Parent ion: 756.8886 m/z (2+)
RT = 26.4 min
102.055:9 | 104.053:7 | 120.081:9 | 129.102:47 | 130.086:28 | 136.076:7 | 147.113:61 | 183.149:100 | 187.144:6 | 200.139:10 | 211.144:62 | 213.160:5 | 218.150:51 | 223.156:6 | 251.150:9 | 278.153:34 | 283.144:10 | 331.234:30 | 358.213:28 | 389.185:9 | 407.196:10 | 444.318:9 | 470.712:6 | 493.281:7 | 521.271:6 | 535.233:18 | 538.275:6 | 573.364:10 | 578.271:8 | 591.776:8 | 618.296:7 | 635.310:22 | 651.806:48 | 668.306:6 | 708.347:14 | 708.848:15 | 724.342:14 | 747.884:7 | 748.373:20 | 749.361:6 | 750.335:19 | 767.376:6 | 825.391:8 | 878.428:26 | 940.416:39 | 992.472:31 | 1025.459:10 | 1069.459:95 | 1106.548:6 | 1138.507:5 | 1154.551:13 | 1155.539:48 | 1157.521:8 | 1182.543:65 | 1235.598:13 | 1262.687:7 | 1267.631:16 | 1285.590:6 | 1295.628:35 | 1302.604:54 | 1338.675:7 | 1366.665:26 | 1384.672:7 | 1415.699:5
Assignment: RAYFGETDEILAK 99%
Formula: C68H105N17O22
Calculated monoisotopic mass: 1511.7620 Da
Matched intensity: 50%
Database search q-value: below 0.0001
From protein: Triosephosphate isomerase (tpiA, F0RGF4)
Species: Cellulophaga lytica
Neutral mass: 1511.763 Da
Order taken from the database: R1-F4, G5-E6
Ion assignments: 1069.46 b9 | 1182.54 b10 | 147.11 y1 | 218.15 y2 | 129.10 y1-H2O | 940.42 b8 | 1295.63 b11 | 331.23 y3 | 130.09 y1-NH3 | 1366.67 b12 | 748.37 prec-NH3^2+ | 535.23 b9^2+ | 1267.63 y11-H2O | 724.34 b6 | 1154.55 a10 | 573.36 y5 | 200.14 y2-H2O | 102.06 imm. E | 444.32 y4 | 120.08 imm. F | 591.78 b10^2+ | 578.27 b5-NH3 | 825.39 b7 | 136.08 imm. Y | 747.88 prec-H2O^2+ | 1338.68 a12 | 538.28 b4 | 470.71 b8^2+

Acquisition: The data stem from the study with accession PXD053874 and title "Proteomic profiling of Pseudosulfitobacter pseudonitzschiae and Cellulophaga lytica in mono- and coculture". The study's record names Cellulophaga lytica and Pseudosulfitobacter pseudonitzschiae. Recorded for this sample: material: cells from agar colonies; medium: RMAR agar (1.2% agar). Proteins were cut into peptides with trypsin. Instrument: Orbitrap Exploris 480; fragmentation: HCD.